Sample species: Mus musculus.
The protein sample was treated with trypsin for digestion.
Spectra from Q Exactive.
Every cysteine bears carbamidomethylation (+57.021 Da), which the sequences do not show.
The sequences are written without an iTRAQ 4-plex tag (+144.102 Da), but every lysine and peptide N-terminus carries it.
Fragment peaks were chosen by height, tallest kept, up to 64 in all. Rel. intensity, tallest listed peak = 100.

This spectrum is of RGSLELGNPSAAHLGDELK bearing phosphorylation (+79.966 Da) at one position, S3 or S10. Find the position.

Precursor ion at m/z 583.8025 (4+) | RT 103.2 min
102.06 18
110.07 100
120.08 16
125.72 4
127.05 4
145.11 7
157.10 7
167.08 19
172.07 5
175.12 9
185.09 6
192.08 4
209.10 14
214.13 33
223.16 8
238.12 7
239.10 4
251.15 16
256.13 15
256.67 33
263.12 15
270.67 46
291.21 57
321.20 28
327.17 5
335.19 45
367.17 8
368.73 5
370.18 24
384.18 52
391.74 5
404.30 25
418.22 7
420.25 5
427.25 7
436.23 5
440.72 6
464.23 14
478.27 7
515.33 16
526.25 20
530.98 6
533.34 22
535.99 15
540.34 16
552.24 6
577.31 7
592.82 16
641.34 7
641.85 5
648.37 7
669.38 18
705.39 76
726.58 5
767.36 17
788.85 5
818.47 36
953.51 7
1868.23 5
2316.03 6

The peptide is RGS[+79.9663]LELGNPSAAHLGDELK, with the modification on S3. The fragment evidence, b5²⁺ at 384.18, b8²⁺ at 526.25 and b5 at 767.36, agrees with S3 but not with S10.

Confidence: very high
Peaks accounted for: {"110.07": "imm H", "705.39": "y5", "291.21": "y1", "384.18": "b5²⁺", "270.67": "b4-H3PO4²⁺", "335.19": "b5-H3PO4²⁺", "818.47": "y6", "214.13": "b3-H3PO4²⁺", "404.30": "y2", "533.34": "y3", "526.25": "b8²⁺", "167.08": "int(PS-H2O)", "669.38": "b5-H3PO4", "102.06": "imm E", "767.36": "b5", "251.15": "int(HL)", "515.33": "y3-H2O", "540.34": "b4-H3PO4", "592.82": "y10²⁺", "263.12": "b3²⁺", "256.13": "int(PSA)", "464.23": "int(PSAAH)", "209.10": "int(AH)", "367.17": "int(SAAH)", "223.16": "int(HL-CO)", "427.25": "b3-H3PO4", "577.31": "int(PSAAHL)", "641.34": "y11²⁺", "238.12": "int(PSA-H2O)", "478.27": "y7²⁺", "145.11": "cleaved tag", "157.10": "int(PS-CO)", "648.37": "y4", "185.09": "int(PS)", "440.72": "b6²⁺", "391.74": "b6-H3PO4²⁺", "327.17": "int(PSAA)", "420.25": "b7-H3PO4²⁺", "172.07": "int(GN)"}